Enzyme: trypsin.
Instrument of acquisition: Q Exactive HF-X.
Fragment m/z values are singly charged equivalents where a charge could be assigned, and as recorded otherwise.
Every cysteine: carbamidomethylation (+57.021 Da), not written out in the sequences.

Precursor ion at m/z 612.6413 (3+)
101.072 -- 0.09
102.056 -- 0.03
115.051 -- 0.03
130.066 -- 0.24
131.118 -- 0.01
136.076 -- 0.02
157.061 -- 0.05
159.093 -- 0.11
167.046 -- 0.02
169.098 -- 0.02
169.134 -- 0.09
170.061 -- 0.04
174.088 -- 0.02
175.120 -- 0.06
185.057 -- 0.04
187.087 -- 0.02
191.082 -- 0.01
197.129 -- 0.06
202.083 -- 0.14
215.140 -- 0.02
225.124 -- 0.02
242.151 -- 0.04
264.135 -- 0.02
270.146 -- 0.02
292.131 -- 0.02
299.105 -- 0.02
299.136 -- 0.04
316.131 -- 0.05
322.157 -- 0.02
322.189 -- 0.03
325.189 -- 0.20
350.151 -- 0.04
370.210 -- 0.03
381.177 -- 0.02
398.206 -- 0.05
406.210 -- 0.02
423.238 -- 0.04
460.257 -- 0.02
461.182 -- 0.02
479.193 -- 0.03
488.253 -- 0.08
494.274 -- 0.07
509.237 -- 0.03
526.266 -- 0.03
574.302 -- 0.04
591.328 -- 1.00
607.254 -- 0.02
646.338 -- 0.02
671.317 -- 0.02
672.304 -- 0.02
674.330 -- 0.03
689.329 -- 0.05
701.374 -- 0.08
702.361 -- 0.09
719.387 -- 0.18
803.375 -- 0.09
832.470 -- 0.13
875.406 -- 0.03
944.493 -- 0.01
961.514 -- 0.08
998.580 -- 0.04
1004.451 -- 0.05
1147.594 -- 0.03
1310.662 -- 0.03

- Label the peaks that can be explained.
  175.120: y1
322.189: y2
423.238: y3
494.274: y4
591.328: y5
719.387: y6
832.470: y7
961.514: y8
1147.594: y9
574.302: y9²⁺
1310.662: y10
202.083: b2
299.136: b3
398.206: b4
526.266: b5
689.329: b6
875.406: b7
1004.451: b8
406.210: y3-NH3
701.374: y6-H2O
702.361: y6-NH3
944.493: y8-NH3
185.057: b2-NH3
381.177: b4-NH3
509.237: b5-NH3
671.317: b6-H2O
672.304: b6-NH3
174.088: a2
370.210: a4
169.098: int PA
169.134: int PV-CO
197.129: int PV
242.151: int IQ
264.135: int QY-CO
270.146: int PAT
292.131: int QY
316.131: int WE
322.157: int YW-CO
325.189: int PVQ
350.151: int YW
461.182: int YWE-H2O
479.193: int YWE
488.253: int PVQY
607.254: int QYWE
674.330: int PVQYW
803.375: int PVQYWE
101.072: Imm-Q
102.056: Imm-E
136.076: Imm-Y
159.093: Imm-W

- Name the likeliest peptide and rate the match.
  1. SNPVQYWEIQPATFR, confident